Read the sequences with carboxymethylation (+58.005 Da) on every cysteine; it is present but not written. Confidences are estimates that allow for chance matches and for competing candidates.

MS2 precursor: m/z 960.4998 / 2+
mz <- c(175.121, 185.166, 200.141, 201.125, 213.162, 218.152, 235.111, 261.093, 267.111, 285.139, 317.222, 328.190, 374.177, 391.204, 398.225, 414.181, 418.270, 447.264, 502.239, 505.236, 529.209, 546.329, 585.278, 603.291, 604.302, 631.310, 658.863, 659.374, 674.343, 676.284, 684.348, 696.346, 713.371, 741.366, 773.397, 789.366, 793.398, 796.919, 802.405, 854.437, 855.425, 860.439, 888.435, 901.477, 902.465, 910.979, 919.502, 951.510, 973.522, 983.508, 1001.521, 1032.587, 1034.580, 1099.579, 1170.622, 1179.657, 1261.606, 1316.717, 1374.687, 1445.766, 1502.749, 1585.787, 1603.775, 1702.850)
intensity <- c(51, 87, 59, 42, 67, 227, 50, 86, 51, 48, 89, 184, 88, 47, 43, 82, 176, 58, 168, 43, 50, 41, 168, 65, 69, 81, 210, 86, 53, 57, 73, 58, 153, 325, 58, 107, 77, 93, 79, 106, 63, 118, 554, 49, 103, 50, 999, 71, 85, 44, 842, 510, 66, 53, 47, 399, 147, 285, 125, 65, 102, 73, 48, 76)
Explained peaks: 218.152 y2 +AK, 317.222 y3 +V, 418.270 y4 +T, 546.329 y5 +Q, 919.502 y8 +PM(diox)L, 1032.587 y9 +L, 1179.657 y10 +F, 1316.717 y11 +H, 658.863 y11++, 1445.766 y12 +E, 796.919 y13++ +F, 854.437 y14++ +D, 910.979 y15++ +L, 213.162 b2 +VL, 328.190 b3 +D, 604.302 b5 +FE, 741.366 b6 +H, 888.435 b7 +F, 1001.521 b8 +L, 1261.606 b10 +PM(diox), 631.310 b10++, 1374.687 b11 +L, 1502.749 b12 +Q, 802.405 b13++ +T, 200.141 y2-H2O, 201.125 y2-NH3, 983.508 b8-H2O, 1585.787 b13-H2O, 793.398 b13-H2O++, 185.166 a2, 713.371 a6, 860.439 a7, 973.522 a8, 951.510 parent-H2O++, 261.093 int(PM(diox)), 267.111 int(EH), 285.139 int(HF), 374.177 int(LPM(diox)), 398.225 int(HFL), 414.181 int(FEH), 502.239 int(PM(diox)LQ), 505.236 int(LDFE), 529.209 int(DFEH), 603.291 int(PM(diox)LQT)
Peptide call: VLDFEHFLPM(diox)LQTVAK
Certainty: probable
Alternatives: none
Stretches of unproven order: P9-M10, A15-K16

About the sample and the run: Material from Sus scrofa was analysed. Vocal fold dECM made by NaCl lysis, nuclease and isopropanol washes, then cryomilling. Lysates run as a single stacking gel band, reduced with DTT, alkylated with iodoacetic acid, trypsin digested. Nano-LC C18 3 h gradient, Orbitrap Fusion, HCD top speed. Experimental condition: material: small intestinal submucosa; treatment: decellularized (commercial). The peptides result from digestion with trypsin. The peptides were measured on Orbitrap Fusion.